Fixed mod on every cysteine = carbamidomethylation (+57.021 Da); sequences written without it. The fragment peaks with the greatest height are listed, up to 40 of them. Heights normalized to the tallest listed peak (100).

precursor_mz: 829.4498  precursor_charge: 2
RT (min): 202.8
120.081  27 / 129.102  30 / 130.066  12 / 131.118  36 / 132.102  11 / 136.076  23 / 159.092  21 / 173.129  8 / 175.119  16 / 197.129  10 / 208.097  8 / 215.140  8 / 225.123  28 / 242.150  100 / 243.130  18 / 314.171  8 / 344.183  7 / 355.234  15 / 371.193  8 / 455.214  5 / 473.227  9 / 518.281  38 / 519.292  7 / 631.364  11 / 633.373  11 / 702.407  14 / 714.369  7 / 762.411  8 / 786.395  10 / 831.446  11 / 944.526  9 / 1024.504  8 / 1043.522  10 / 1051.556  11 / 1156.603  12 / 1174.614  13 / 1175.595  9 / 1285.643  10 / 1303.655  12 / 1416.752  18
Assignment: LQLETEIEALKEEL [99%]
Mods: none
Chemical formula: C73H124N16O27
Mass error: +1.7 ppm
Residues the ladder does not order: L1-Q2, T5-E6, K11-E13
What each peak is: 132.102 y(1) | 518.281 y(4) | 631.364 y(5) | 702.407 y(6) | 831.446 y(7) | 944.526 y(8) | 1174.614 y(10) | 1303.655 y(11) | 1416.752 y(12) | 242.150 b(2) | 355.234 b(3) | 714.369 b(6) | 243.130 y(2)-18 | 1156.603 y(10)-18 | 1285.643 y(11)-18 | 225.123 b(2)-17 | 314.171 IEA internal | 344.183 LET internal | 371.193 QLE internal | 473.227 LETE internal

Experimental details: Sample organism: Homo sapiens. Acquired with HCD fragmentation.